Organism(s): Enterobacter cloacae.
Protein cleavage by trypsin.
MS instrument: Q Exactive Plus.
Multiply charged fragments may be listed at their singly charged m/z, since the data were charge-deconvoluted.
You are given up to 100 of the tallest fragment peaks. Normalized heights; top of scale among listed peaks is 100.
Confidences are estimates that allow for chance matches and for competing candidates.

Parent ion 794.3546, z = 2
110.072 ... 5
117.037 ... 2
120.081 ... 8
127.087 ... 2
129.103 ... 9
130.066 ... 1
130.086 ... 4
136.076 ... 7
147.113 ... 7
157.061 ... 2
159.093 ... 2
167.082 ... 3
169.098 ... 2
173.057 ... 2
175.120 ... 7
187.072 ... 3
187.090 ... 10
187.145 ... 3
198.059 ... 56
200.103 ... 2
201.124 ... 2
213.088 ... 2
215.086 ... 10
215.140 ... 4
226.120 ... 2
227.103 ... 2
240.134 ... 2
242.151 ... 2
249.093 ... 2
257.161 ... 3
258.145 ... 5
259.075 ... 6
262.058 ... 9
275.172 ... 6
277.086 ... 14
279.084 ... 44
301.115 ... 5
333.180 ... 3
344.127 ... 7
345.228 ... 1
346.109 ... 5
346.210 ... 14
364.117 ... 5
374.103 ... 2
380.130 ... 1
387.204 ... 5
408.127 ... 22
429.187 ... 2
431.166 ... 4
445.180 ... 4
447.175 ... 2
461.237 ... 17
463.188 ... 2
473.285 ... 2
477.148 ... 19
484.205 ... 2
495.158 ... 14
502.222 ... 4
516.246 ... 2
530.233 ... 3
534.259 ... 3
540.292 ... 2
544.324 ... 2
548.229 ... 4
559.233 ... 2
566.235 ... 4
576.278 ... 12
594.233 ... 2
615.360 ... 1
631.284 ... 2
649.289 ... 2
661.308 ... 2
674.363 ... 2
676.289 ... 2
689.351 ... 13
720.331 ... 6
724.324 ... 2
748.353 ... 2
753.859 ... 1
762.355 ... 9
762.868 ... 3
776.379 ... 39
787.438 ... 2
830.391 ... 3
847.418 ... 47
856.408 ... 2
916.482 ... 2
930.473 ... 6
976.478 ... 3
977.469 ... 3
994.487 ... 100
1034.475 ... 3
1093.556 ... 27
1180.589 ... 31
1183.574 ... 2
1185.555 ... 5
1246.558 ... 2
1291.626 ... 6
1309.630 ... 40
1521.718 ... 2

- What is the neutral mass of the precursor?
  M = (m/z − 1.00728) × 2 = 1586.695 Da.

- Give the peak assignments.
  147.113 [y1 +K], 275.172 [y2 +Q], 346.210 [y3 +A], 461.237 [y4 +D], 689.351 [y6 +LD], 776.379 [y7 +S], 847.418 [y8 +A], 994.487 [y9 +F], 1093.556 [y10 +V], 1180.589 [y11 +S], 1309.630 [y12 +E], 279.084 [b2 +MM[Oxidation]], 408.127 [b3 +E], 495.158 [b4 +S], 594.233 [b5 +V], 129.103 [y1-H2O], 130.086 [y1-NH3], 257.161 [y2-H2O], 258.145 [y2-NH3], 559.233 [y5-NH3], 830.391 [y8-NH3], 976.478 [y9-H2O], 977.469 [y9-NH3], 1291.626 [y12-H2O], 215.086 [b2-CH4SO], 344.127 [b3-CH4SO], 477.148 [b4-H2O], 530.233 [b5-CH4SO], 380.130 [a3], 566.235 [a5], 762.355 [parent-CH4SO²⁺], 187.072 [int(DA)], 200.103 [int(AQ)], 201.124 [int(SL)], 249.093 [int(M[Oxidation]E-CO)], 259.075 [int(M[Oxidation]E-H2O)], 277.086 [int(M[Oxidation]E)], 346.109 [int(M[Oxidation]ES-H2O)], 364.117 [int(M[Oxidation]ES)], 463.188 [int(M[Oxidation]ESV)], 120.081 [imm F]

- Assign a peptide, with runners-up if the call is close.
  MM[Oxidation]ESVFASLDDAQK (90%); M[Oxidation]MESVFASLDDAQK (10%)
The doubt is over which residue is modified.

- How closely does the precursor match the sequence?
  Calculated m/z 794.3551 implies an error of -0.6 ppm.

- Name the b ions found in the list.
  b2, b3, b4 and b5.

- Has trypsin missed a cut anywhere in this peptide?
  No missed sites.